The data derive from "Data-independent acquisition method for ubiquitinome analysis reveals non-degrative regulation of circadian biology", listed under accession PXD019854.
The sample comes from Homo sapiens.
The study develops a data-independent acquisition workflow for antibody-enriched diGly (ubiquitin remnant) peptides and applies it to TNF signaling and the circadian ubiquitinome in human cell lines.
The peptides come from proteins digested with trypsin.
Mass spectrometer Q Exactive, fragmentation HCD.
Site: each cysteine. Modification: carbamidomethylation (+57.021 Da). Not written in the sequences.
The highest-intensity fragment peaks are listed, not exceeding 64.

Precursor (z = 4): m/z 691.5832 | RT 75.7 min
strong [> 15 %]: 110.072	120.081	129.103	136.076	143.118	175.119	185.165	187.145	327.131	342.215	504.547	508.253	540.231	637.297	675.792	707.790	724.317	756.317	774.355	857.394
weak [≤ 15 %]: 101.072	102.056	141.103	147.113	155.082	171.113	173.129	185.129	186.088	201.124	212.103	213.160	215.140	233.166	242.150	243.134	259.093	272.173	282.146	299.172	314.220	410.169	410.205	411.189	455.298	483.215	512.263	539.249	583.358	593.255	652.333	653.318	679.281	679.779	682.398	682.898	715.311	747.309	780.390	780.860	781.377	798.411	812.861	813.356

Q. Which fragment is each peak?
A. 175.119 -> y1 +R | 508.253 -> y4 +GFE | 637.297 -> y5 +E | 774.355 -> y6 +H | 593.255 -> y9++ +TYM[Oxidation] | 679.281 -> y11++ +GD | 707.790 -> y12++ +G | 756.317 -> y13++ +P | 504.547 -> y13+++ | 812.861 -> y14++ +L | 186.088 -> b2 +QG | 299.172 -> b3 +L | 857.394 -> y7-CH4SO | 675.792 -> y12-CH4SO++ | 724.317 -> y13-CH4SO++ | 747.309 -> y13-H2O++ | 780.860 -> y14-CH4SO++ | 282.146 -> b3-NH3 | 410.205 -> b4-H2O | 411.189 -> b4-NH3 | 539.249 -> b5-H2O | 540.231 -> b5-NH3 | 652.333 -> b6-H2O | 653.318 -> b6-NH3 | 780.390 -> b7-H2O | 781.377 -> b7-NH3 | 512.263 -> b8-NH3++ | 101.072 -> a1 | 143.118 -> internal-GL-CO | 155.082 -> internal-PG | 171.113 -> internal-GL | 185.165 -> internal-VL-CO | 212.103 -> internal-PGG | 213.160 -> internal-VL | 215.140 -> internal-LE-CO | 242.150 -> internal-LQ | 243.134 -> internal-LE | 259.093 -> internal-EE | 314.220 -> internal-K[GG]V-CO | 327.131 -> internal-PGGD | 342.215 -> internal-K[GG]V | 455.298 -> internal-K[GG]VL | 583.358 -> internal-LQK[GG]V | 102.056 -> imm E | 110.072 -> imm H | 120.081 -> imm F | 136.076 -> imm Y | 679.779 -> y11++ 13C | 813.356 -> y14++ 13C

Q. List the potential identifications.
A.
1. QGLEELQK[GG]VLPGGDTYM[Oxidation]HEGFER, 0.99

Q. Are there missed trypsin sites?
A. None present.

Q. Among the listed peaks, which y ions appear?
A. y1, y4, y5, y6, y9, y11, y12, y13 and y14.